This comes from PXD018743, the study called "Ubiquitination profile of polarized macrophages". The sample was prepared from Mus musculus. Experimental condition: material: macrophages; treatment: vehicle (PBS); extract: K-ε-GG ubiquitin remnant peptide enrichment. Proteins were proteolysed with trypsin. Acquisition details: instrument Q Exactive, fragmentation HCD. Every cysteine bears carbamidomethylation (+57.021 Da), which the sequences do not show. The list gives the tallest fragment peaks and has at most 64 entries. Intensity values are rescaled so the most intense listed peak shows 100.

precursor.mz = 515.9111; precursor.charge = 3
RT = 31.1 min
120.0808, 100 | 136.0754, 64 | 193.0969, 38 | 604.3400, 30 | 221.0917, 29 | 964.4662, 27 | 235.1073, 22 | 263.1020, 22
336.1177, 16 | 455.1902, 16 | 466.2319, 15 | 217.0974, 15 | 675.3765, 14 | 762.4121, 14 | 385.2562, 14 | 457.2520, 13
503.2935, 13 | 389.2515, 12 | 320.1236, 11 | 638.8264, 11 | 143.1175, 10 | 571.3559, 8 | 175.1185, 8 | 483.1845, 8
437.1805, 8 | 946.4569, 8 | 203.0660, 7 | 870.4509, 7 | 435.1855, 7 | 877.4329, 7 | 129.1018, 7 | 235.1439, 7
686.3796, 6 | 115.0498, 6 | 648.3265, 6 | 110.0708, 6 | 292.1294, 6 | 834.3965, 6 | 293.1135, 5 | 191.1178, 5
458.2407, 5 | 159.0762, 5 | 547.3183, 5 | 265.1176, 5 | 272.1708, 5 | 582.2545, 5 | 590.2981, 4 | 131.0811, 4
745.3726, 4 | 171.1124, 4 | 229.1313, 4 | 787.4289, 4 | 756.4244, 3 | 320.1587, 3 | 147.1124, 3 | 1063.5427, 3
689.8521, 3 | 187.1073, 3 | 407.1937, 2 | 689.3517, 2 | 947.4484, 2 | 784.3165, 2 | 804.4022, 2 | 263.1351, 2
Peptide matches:
- FDGYVSDSATNK[GG]K (very strong)
Modifications: a diglycine remnant of ubiquitin on K12
Calculated monoisotopic mass: 1544.7107 Da
Precursor mass error: +0.5 ppm
Matched intensity: 71%
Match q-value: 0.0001
Protein's organism: Mus musculus
Precursor neutral mass: 1544.711 Da
Residues the ladder does not order: F1-D2
Matched peaks: {"imm(F)": 120.0808, "imm(Y)": 136.0754, "internal GY-CO": 193.0969, "y4": 604.3400, "internal GY": 221.0917, "y8": 964.4662, "a2": 235.1073, "b2": 263.1020, "internal DGY": 336.1177, "a4": 455.1902, "y5": 675.3765, "y6": 762.4121, "y3": 503.2935, "y2": 389.2515, "b3": 320.1236, "b4": 483.1845, "y8-H2O": 946.4569, "internal SD": 203.0660, "internal DGYV": 435.1855, "y7": 877.4329, "y1-H2O": 129.1018, "a3": 292.1294, "internal SA": 159.0762, "b5": 582.2545, "internal SA-CO": 131.0811, "internal GYV": 320.1587, "y1": 147.1124, "y9": 1063.5427, "internal VS": 187.1073, "internal GYVS": 407.1937, "y8-NH3": 947.4484, "b7": 784.3165}